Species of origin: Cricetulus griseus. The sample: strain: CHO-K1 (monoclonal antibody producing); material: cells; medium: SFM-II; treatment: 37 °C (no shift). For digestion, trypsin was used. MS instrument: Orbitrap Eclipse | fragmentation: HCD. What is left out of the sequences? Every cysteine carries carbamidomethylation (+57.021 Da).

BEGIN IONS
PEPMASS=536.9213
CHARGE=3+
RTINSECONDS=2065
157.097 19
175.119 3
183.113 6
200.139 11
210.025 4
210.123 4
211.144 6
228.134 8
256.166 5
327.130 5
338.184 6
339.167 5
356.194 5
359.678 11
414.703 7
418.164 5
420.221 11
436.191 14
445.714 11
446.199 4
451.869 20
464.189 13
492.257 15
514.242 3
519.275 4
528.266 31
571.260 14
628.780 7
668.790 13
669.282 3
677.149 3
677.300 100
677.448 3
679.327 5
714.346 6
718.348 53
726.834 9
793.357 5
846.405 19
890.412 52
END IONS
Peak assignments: 175.119 is y(1); 420.221 is y(4); 679.327 is y(6); 793.357 is y(7); 890.412 is y(8); 445.714 is y(8) 2+; 514.242 is y(9) 2+; 571.260 is y(10) 2+; 628.780 is y(11) 2+; 677.300 is y(12) 2+; 451.869 is y(12) 3+; 726.834 is y(13) 2+; 157.097 is b(2); 256.166 is b(3); 668.790 is y(12)-NH3 2+; 327.130 is internal-PDN; 464.189 is internal-PDNH
Best match: GVVPDNHPNCVSSAR
Reliability: almost certain, 99%
PTMs: only the fixed ones | Chemical formula: C65H105N23O23S | Monoisotopic mass: 1607.7474 Da | Precursor error: -3.3 ppm | Matched intensity: 56% | Bonds covered: 10 of 14 | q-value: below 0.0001 | From protein: 2-hydroxyacyl-CoA lyase 1 (Hacl1, A0A9J7F2L4) | Measured neutral mass: 1607.742 Da